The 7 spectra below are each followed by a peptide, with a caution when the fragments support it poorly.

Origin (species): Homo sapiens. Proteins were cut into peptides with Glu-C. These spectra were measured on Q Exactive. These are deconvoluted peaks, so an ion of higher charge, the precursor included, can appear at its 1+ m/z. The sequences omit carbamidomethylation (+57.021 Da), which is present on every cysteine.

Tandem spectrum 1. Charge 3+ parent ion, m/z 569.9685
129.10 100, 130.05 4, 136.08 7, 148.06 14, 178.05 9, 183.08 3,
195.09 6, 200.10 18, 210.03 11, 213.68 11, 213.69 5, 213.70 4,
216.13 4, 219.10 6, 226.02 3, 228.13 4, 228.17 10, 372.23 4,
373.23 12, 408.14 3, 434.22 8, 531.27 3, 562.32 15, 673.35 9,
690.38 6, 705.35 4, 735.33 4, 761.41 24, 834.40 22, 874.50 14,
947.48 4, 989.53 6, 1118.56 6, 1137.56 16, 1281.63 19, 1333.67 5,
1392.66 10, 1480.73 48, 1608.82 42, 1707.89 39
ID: VKAQYEDIAQKSKAE
Est. probability: 99%
Alternatives: none close
Theoretical neutral mass: 1706.8839 Da; Precursor error: -0.1 ppm; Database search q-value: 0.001
Ions assigned:
129.10 100 "?", 130.05 4 "y1-H2O", 136.08 7 "Imm-Y", 148.06 14 "y1", 178.05 9 "?", 183.08 3 "?",
195.09 6 "?", 200.10 18 "internal AQ", 210.03 11 "?", 213.68 11 "?", 213.69 5 "?", 213.70 4 "?",
216.13 4 "internal KS", 219.10 6 "y2", 226.02 3 "?", 228.13 4 "?", 228.17 10 "b2", 372.23 4 "?",
373.23 12 "?", 408.14 3 "internal YED", 434.22 8 "y4", 531.27 3 "?", 562.32 15 "y5", 673.35 9 "y6-NH3",
690.38 6 "y6", 705.35 4 "y12^2", 735.33 4 "?", 761.41 24 "y7", 834.40 22 "b7", 874.50 14 "y8",
947.48 4 "b8", 989.53 6 "y9", 1118.56 6 "y10", 1137.56 16 "?", 1281.63 19 "y11", 1333.67 5 "?",
1392.66 10 "y12-NH3", 1480.73 48 "y13", 1608.82 42 "y14", 1707.89 39 "p"

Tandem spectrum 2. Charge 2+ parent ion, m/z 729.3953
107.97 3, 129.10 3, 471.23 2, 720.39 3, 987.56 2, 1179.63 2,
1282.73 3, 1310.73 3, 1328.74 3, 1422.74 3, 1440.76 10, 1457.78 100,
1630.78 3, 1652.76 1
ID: AQRDRVAAKNSLE
Est. probability: 60%
Alternatives: none close
Ions assigned:
107.97 3 "?", 129.10 3 "?", 471.23 2 "b4", 720.39 3 "p-H2O^2", 987.56 2 "y9", 1179.63 2 "b11-H2O",
1282.73 3 "a12", 1310.73 3 "b12", 1328.74 3 "?", 1422.74 3 "?", 1440.76 10 "?", 1457.78 100 "p",
1630.78 3 "?", 1652.76 1 "?"

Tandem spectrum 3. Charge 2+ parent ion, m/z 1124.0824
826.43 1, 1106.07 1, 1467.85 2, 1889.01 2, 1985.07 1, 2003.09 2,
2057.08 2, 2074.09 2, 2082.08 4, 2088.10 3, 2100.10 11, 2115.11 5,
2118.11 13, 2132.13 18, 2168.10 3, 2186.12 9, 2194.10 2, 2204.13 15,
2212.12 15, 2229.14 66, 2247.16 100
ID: DGGIIRRTKRKGEGYSNPNE
Est. probability: 60%
Alternatives: none close
Ions assigned:
826.43 1 "?", 1106.07 1 "?", 1467.85 2 "b13", 1889.01 2 "b17", 1985.07 1 "?", 2003.09 2 "?",
2057.08 2 "y18-H2O", 2074.09 2 "?", 2082.08 4 "b19-H2O", 2088.10 3 "?", 2100.10 11 "b19", 2115.11 5 "y19-NH3",
2118.11 13 "?", 2132.13 18 "y19", 2168.10 3 "?", 2186.12 9 "?", 2194.10 2 "?", 2204.13 15 "?",
2212.12 15 "?", 2229.14 66 "?", 2247.16 100 "p"

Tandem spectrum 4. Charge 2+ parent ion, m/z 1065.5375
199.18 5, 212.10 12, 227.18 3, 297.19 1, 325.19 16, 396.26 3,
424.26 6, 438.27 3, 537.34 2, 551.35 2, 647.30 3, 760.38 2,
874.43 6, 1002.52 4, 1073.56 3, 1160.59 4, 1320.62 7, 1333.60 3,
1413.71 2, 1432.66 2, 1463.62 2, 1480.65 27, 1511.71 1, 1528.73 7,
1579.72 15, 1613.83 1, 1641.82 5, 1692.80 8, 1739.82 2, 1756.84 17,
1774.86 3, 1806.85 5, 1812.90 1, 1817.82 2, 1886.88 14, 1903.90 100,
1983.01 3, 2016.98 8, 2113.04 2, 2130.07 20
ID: ILPNLVCCSAKNLRDIDE
Est. probability: 99%
Alternatives: none close
Theoretical neutral mass: 2129.0609 Da; Precursor error: -0.2 ppm; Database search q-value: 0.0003
Ions assigned:
199.18 5 "a2", 212.10 12 "internal PN", 227.18 3 "b2", 297.19 1 "?", 325.19 16 "internal LPN", 396.26 3 "?",
424.26 6 "internal PNLV", 438.27 3 "b4", 537.34 2 "?", 551.35 2 "b5", 647.30 3 "y5", 760.38 2 "y6",
874.43 6 "y7", 1002.52 4 "y8", 1073.56 3 "y9", 1160.59 4 "y10", 1320.62 7 "y11", 1333.60 3 "?",
1413.71 2 "?", 1432.66 2 "?", 1463.62 2 "y12-NH3", 1480.65 27 "y12", 1511.71 1 "?", 1528.73 7 "?",
1579.72 15 "y13", 1613.83 1 "?", 1641.82 5 "?", 1692.80 8 "y14", 1739.82 2 "?", 1756.84 17 "?",
1774.86 3 "?", 1806.85 5 "y15", 1812.90 1 "?", 1817.82 2 "?", 1886.88 14 "y16-NH3", 1903.90 100 "y16",
1983.01 3 "b17", 2016.98 8 "y17", 2113.04 2 "?", 2130.07 20 "p"

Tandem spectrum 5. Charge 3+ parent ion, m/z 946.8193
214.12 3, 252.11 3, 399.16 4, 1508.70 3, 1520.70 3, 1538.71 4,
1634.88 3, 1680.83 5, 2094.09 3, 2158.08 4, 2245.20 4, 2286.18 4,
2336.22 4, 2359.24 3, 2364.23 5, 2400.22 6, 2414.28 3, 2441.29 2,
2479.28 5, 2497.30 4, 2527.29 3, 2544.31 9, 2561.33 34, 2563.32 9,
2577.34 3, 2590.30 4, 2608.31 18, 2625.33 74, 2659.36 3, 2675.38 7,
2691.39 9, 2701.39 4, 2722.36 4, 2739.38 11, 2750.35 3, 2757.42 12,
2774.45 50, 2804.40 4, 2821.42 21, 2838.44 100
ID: VNPQNKAARLQISM[Oxidation]CQKKAKEHNE
Est. probability: 90%
Alternatives: none close
Theoretical neutral mass: 2837.4389 Da; Precursor error: -1.0 ppm; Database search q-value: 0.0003
Ions assigned:
214.12 3 "b2", 252.11 3 "?", 399.16 4 "y3", 1508.70 3 "?", 1520.70 3 "?", 1538.71 4 "?",
1634.88 3 "?", 1680.83 5 "?", 2094.09 3 "b18-H2O", 2158.08 4 "y18", 2245.20 4 "?", 2286.18 4 "y19",
2336.22 4 "y20-CH4SO", 2359.24 3 "?", 2364.23 5 "?", 2400.22 6 "y20", 2414.28 3 "?", 2441.29 2 "?",
2479.28 5 "?", 2497.30 4 "?", 2527.29 3 "?", 2544.31 9 "?", 2561.33 34 "y22-CH4SO", 2563.32 9 "?",
2577.34 3 "b22", 2590.30 4 "?", 2608.31 18 "y22-NH3", 2625.33 74 "y22", 2659.36 3 "?", 2675.38 7 "y23-CH4SO",
2691.39 9 "b23", 2701.39 4 "?", 2722.36 4 "y23-NH3", 2739.38 11 "y23", 2750.35 3 "?", 2757.42 12 "?",
2774.45 50 "?", 2804.40 4 "?", 2821.42 21 "?", 2838.44 100 "p"

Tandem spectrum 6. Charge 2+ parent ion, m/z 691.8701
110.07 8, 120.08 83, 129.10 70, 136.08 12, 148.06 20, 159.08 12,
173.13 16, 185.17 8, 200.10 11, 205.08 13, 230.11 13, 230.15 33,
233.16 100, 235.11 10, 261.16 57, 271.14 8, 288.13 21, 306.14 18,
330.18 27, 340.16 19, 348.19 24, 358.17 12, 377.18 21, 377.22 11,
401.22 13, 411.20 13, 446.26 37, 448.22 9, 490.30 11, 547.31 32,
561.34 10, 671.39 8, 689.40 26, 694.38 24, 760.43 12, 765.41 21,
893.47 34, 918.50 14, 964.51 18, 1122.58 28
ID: IFSAAGAAFTKLGE
Est. probability: 99%
Alternatives: none close
Theoretical neutral mass: 1381.7242 Da; Precursor error: +1.1 ppm; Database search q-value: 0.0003
Ions assigned:
110.07 8 "?", 120.08 83 "Imm-F", 129.10 70 "?", 136.08 12 "?", 148.06 20 "y1", 159.08 12 "internal SA",
173.13 16 "?", 185.17 8 "?", 200.10 11 "internal AAG", 205.08 13 "y2", 230.11 13 "internal SAA", 230.15 33 "internal TK",
233.16 100 "a2", 235.11 10 "internal FS", 261.16 57 "b2", 271.14 8 "internal AAGA", 288.13 21 "internal FSA-H2O", 306.14 18 "internal FSA",
330.18 27 "b3-H2O", 340.16 19 "?", 348.19 24 "b3", 358.17 12 "?", 377.18 21 "internal FSAA", 377.22 11 "internal FTK",
401.22 13 "b4-H2O", 411.20 13 "?", 446.26 37 "y4", 448.22 9 "?", 490.30 11 "internal FTKL", 547.31 32 "y5",
561.34 10 "?", 671.39 8 "?", 689.40 26 "?", 694.38 24 "y6", 760.43 12 "?", 765.41 21 "y7",
893.47 34 "y9", 918.50 14 "?", 964.51 18 "y10", 1122.58 28 "y12"

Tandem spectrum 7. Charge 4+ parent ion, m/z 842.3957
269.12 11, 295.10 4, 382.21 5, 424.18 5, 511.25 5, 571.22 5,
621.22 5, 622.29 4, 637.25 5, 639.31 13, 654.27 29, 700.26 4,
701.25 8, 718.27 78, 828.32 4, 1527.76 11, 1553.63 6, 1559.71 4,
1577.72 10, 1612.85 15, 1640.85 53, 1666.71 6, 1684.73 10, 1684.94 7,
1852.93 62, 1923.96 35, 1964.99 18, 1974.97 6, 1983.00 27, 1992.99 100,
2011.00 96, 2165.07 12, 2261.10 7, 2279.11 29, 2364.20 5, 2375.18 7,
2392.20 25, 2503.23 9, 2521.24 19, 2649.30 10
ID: TCVRQKQCRPAAALPDASPGNLEQPPDNM[Oxidation]E
Est. probability: 90%
Alternatives: none close
Theoretical neutral mass: 3365.5551 Da; Precursor error: -0.4 ppm; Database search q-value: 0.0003
Ions assigned:
269.12 11 "internal PGN", 295.10 4 "y2", 382.21 5 "internal PGNL", 424.18 5 "internal PPDN", 511.25 5 "internal PGNLE", 571.22 5 "internal PPDNM[Oxidation]",
621.22 5 "y5", 622.29 4 "?", 637.25 5 "?", 639.31 13 "internal PGNLEQ", 654.27 29 "y6-CH4SO", 700.26 4 "y6-H2O",
701.25 8 "y6-NH3", 718.27 78 "y6", 828.32 4 "y7-H2O", 1527.76 11 "b13", 1553.63 6 "?", 1559.71 4 "?",
1577.72 10 "?", 1612.85 15 "a14", 1640.85 53 "b14", 1666.71 6 "?", 1684.73 10 "?", 1684.94 7 "?",
1852.93 62 "b16", 1923.96 35 "b17", 1964.99 18 "?", 1974.97 6 "?", 1983.00 27 "a18", 1992.99 100 "b18-H2O",
2011.00 96 "b18", 2165.07 12 "b20", 2261.10 7 "b21-H2O", 2279.11 29 "b21", 2364.20 5 "a22", 2375.18 7 "b22-NH3",
2392.20 25 "b22", 2503.23 9 "b23-H2O", 2521.24 19 "b23", 2649.30 10 "b24"